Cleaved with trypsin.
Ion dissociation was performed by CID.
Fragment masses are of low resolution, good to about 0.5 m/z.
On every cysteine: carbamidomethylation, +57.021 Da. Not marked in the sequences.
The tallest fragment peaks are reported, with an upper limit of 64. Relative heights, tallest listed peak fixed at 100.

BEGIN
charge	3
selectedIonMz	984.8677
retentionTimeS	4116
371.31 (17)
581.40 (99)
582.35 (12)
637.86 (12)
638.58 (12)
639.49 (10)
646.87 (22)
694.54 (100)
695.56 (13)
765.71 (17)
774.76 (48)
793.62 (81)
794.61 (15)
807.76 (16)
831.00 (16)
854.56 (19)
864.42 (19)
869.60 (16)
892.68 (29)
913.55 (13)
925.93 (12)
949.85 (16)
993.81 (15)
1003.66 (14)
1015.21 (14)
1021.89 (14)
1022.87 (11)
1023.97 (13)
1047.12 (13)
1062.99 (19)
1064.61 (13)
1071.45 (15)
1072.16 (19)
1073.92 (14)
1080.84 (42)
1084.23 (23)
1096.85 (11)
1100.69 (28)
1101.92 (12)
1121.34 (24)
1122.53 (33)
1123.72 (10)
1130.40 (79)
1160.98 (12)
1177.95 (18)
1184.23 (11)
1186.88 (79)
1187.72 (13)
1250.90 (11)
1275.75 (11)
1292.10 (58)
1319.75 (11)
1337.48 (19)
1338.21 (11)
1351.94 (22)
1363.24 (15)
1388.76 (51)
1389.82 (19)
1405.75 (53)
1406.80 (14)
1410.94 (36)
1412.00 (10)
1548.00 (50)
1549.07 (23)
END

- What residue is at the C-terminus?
  Arginine [R].

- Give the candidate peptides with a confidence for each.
  QHLGQQGADEEVIPVTQETVVLPIPVR
ID confidence: very strong, 99%

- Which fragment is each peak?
  371.31 [y3], 581.40 [y5], 582.35 [y5 isotope], 646.87 [b12 2+], 694.54 [y6], 695.56 [y6 isotope], 765.71 [y14-H2O 2+], 774.76 [y14 2+], 793.62 [y7], 794.61 [y7 isotope], 831.00 [y15 2+], 892.68 [y8], 993.81 [y9], 1064.61 [b10], 1080.84 [b20 2+], 1121.34 [b21-H2O 2+], 1130.40 [b21 2+], 1186.88 [b22 2+], 1250.90 [y11], 1292.10 [b24 2+], 1351.94 [y12], 1405.75 [b13], 1406.80 [b13 isotope], 1548.00 [y14], 1549.07 [y14 isotope]

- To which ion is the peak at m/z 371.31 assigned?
  Ion: y3. m/z: 371.31. Corresponds to the last 3 residues (PVR), charge 1+.